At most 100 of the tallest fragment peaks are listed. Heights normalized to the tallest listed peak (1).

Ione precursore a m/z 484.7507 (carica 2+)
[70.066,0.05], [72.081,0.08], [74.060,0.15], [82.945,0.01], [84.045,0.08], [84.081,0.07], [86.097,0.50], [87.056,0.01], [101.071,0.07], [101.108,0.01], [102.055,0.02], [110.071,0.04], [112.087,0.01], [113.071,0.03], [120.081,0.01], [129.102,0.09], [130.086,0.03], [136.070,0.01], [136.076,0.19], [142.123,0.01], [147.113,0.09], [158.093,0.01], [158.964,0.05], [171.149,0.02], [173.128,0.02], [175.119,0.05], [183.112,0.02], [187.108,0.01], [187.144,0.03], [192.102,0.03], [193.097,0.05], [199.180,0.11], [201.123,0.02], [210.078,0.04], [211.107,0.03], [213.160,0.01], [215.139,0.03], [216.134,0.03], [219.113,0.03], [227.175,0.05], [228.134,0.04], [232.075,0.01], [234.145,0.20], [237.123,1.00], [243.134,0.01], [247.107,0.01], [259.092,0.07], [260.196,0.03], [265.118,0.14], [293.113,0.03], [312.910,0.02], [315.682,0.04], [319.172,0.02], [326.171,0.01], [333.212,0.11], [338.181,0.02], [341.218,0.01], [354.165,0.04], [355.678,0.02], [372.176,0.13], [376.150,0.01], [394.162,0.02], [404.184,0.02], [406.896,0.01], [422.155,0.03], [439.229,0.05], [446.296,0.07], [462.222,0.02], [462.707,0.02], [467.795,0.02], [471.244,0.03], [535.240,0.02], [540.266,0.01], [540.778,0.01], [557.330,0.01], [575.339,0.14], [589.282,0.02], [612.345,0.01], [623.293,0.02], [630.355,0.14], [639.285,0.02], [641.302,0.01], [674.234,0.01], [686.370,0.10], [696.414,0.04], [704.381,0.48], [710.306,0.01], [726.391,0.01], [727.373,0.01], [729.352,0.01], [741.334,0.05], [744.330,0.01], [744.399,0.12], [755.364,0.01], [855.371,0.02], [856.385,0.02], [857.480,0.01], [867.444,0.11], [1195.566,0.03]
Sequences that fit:
1) TYEELVSK, probability 0.99
Modifications: none
Chemical formula: C43H69N9O16
Monoisotopic mass: 967.4862 Da
Share of listed intensity explained: 70%
Bonds covered: 7 of 7
Source protein: DUF373 family protein (NVIE_017130, A0A060HR39)
Position in protein: 80-87
Measured neutral mass: 967.487 Da
Residues the ladder does not order: none
Peak annotations:
  147.113 y1
  234.145 y2
  333.212 y3
  446.296 y4
  575.339 y5
  704.381 y6
  867.444 y7
  265.118 b2
  394.162 b3
  129.102 y1-H2O
  130.086 y1-NH3
  216.134 y2-H2O
  215.139 y4-NH3(2+)
  557.330 y5-H2O
  686.370 y6-H2O
  247.107 b2-H2O
  376.150 b3-H2O
  74.060 a1
  237.123 a2
  187.108 internal VS
  213.160 internal LV
  243.134 internal EL
  259.092 internal EE
  293.113 internal YE
  354.165 internal EEL-H2O
  372.176 internal EEL
  422.155 internal YEE
  471.244 internal EELV
  535.240 internal YEEL
  72.081 immonium V
  84.045 immonium E-H2O
  84.081 immonium K-NH3
  86.097 immonium L/I
  101.108 immonium K
  102.055 immonium E
  136.076 immonium Y

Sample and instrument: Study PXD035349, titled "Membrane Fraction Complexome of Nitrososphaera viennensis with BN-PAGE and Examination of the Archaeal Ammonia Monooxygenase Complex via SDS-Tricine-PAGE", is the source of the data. Source organism: Nitrososphaera viennensis EN76. The sample: strain: EN76; material: membrane fraction; medium: freshwater medium with ammonium chloride and pyruvate; setting: continuous bioreactor culture; extract: n-dodecyl-beta-D-maltoside solubilised membrane proteins, gel bands. Proteins were proteolysed with trypsin. Instrument of acquisition: Q Exactive HF. Fragment peaks have been charge-reduced to 1+ wherever their charge could be determined.